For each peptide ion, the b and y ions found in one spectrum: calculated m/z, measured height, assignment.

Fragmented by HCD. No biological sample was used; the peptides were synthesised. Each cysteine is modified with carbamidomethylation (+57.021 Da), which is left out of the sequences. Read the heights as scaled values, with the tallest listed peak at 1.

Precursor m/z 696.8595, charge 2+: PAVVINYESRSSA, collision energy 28
	(169.097 0.76) "b2"
	(268.166 1.00) "b3"
	(367.234 0.74) "b4"
	(480.318 0.14) "b5"
	(507.252 0.16) "y5"
	(565.304 0.16) "b10 2+"
	(608.820 0.12) "b11 2+"
	(636.295 0.24) "y6"
	(799.358 0.30) "y7"
	(913.401 0.74) "y8"
	(1026.485 0.99) "y9"
	(1125.553 0.66) "y10"
	(1224.622 0.33) "y11"
	(1295.659 0.18) "y12"

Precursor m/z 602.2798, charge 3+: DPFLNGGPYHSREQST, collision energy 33
	(120.066 0.33) "y1"
	(207.098 0.07) "y2"
	(213.087 0.41) "b2"
	(360.155 0.47) "b3"
	(422.699 0.11) "y7 2+"
	(473.239 0.08) "b4"
	(504.231 0.02) "y8 2+"
	(549.754 0.04) "b10 2+"
	(552.757 0.19) "y9 2+"
	(581.268 0.24) "y10 2+"
	(609.779 0.44) "y11 2+"
	(620.300 0.14) "y5"
	(666.800 1.00) "y12 2+"
	(671.320 0.03) "b12 2+"
	(701.325 0.03) "b7"
	(707.332 0.42) "y6"
	(723.342 0.70) "y13 2+"
	(796.876 0.41) "y14 2+"
	(844.391 0.25) "y7"
	(845.403 0.09) "y15 2+"
	(1007.454 0.06) "y8"
	(1104.507 0.10) "y9"
	(1161.528 0.03) "y10"
	(1218.550 0.04) "y11"
	(1332.593 0.02) "y12"

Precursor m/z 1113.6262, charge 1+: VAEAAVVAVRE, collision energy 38
	(171.113 0.35) "b2"
	(300.155 0.32) "b3"
	(304.162 0.10) "y2"
	(371.193 0.54) "b4"
	(403.230 0.08) "y3"
	(442.230 1.00) "b5"
	(474.267 0.08) "y4"
	(541.298 0.50) "b6"
	(573.336 0.06) "y5"
	(640.366 0.13) "b7"
	(672.404 0.03) "y6"
	(711.404 0.08) "b8"
	(743.441 0.03) "y7"
	(814.478 0.25) "y8"
	(966.573 0.08) "b10"

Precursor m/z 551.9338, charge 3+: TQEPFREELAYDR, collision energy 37
	(175.119 0.38) "y1"
	(230.114 0.34) "b2"
	(290.146 0.04) "y2"
	(359.156 0.03) "b3"
	(453.209 0.08) "y3"
	(524.246 0.14) "y4"
	(526.262 0.05) "y8 2+"
	(599.796 0.06) "y9 2+"
	(637.330 0.10) "y5"
	(648.323 1.00) "y10 2+"
	(712.844 0.33) "y11 2+"
	(766.373 0.04) "y6"
	(776.873 0.04) "y12 2+"
	(895.416 0.06) "y7"
	(1017.464 0.01) "b8"

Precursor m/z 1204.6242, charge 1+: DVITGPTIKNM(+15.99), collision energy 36
	(166.053 0.03) "y1"
	(215.103 0.27) "b2"
	(280.096 0.32) "y2"
	(328.187 0.29) "b3"
	(408.191 1.00) "y3"
	(429.234 0.37) "b4"
	(486.256 0.20) "b5"
	(521.275 0.34) "y4"
	(622.323 0.06) "y5"
	(684.356 0.29) "b7"
	(719.376 0.31) "y6"
	(776.397 0.40) "y7"
	(797.440 0.17) "b8"
	(877.445 0.28) "y8"
	(925.535 0.03) "b9"
	(990.529 0.09) "y9"
	(1039.578 0.27) "b10"
	(1089.597 0.03) "y10"

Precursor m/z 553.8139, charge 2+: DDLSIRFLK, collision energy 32
	(147.113 0.29) "y1"
	(231.061 0.33) "b2"
	(260.197 0.06) "y2"
	(338.729 0.01) "y5 2+"
	(344.145 0.11) "b3"
	(350.685 0.05) "b6 2+"
	(382.245 0.09) "y6 2+"
	(407.265 0.05) "y3"
	(424.219 0.01) "b7 2+"
	(431.177 0.07) "b4"
	(438.787 0.59) "y7 2+"
	(496.300 0.22) "y8 2+"
	(563.366 0.18) "y4"
	(676.450 0.27) "y5"
	(700.362 0.16) "b6"
	(763.482 1.00) "y6"
	(847.431 0.21) "b7"
	(876.567 0.26) "y7"
	(960.515 0.25) "b8"
	(991.594 0.01) "y8"